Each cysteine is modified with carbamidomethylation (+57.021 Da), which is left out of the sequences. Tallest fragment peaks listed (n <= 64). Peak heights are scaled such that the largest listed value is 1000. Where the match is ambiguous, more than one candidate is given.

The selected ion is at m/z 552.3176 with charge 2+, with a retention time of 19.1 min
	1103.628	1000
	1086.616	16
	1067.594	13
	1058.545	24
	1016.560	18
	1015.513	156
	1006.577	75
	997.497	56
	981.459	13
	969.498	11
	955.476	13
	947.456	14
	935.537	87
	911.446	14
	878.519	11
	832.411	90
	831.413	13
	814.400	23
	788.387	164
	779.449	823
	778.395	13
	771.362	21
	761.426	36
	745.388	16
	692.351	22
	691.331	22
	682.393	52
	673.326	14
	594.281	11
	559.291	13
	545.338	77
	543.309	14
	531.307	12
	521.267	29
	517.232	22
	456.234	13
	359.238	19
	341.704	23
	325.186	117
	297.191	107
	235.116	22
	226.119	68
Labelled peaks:
359.238,y3 +IAR
545.338,y5 +SV
682.393,y6 +H
341.704,y6++
779.449,y7 +P
878.519,y8 +V
935.537,y9 +G
1006.577,y10 +A
226.119,b3 +PAG
325.186,b4 +V
559.291,b6 +PH
745.388,b8 +SV
297.191,a4
543.309,p-H2O++
1103.628,p
235.116,int. PH
Sequence: PAGVPHSVIAR - high
Calculated monoisotopic mass: 1102.6247 Da
Explained intensity: 75%
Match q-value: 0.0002
Organism: Akkermansia muciniphila

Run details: This one is from Akkermansia muciniphila ATCC BAA-835. The sample was digested using trypsin. Measured on timsTOF Pro.